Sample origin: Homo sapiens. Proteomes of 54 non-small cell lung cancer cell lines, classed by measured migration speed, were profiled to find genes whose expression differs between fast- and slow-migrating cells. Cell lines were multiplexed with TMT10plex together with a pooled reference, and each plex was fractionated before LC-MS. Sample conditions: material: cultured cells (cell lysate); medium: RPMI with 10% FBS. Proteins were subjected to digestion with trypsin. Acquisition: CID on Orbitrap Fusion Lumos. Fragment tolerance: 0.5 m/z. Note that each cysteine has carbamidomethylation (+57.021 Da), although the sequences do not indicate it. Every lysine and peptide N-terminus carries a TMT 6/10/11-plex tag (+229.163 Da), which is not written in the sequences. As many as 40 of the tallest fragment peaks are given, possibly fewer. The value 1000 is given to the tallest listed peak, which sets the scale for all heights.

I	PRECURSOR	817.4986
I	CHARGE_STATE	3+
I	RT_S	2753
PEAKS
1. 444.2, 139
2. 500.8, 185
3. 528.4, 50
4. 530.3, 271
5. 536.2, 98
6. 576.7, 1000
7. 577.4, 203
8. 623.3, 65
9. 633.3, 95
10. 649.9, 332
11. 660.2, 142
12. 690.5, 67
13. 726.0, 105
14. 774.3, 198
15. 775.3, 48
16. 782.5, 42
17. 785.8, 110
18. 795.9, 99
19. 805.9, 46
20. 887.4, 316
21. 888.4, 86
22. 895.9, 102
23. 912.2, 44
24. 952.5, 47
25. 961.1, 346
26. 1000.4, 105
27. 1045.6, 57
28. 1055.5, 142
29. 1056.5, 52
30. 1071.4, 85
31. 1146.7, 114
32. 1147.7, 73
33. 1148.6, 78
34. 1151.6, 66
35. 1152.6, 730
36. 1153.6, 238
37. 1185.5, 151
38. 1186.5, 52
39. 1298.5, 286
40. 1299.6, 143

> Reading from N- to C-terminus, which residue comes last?
Lysine, written K.

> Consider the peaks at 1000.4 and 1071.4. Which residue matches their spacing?
gap=71.0; residue=alanine (A); residue mass=71.0

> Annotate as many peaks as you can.
y3 +PGK 530.3 | y6 +PAK 1055.5 | y6++ 528.4 | y7 +P 1152.6 | y7++ 576.7 | y8++ +L 633.3 | y9++ +N 690.5 | y10++ +A 726.0 | y13++ +NLL 895.9 | y16++ +ALD 1045.6 | b4 660.2 | b5 +N 774.3 | b7 +LL 1000.4 | b7++ 500.8 | b8 +A 1071.4 | b8++ 536.2 | b9 +N 1185.5 | b10 +L 1298.5 | b10++ 649.9 | b14++ 961.1 | y4++ or b6++ 444.2 | b6 or y4 887.4 | b5 isotope 775.3 | y6 isotope 1056.5 | y7 isotope 1153.6 | b9 isotope 1186.5 | b10 isotope 1299.6

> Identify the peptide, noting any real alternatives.
MALDNLLANLPPAKPGK
Probability correct: 99%

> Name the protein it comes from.
GTPase-activating protein and VPS9 domain-containing protein 1 (GAPVD1, Q14C86), residues 435 to 451.

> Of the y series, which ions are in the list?
y3, y6, y7, y8, y9, y10, y13 and y16.

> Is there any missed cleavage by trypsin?
Zero.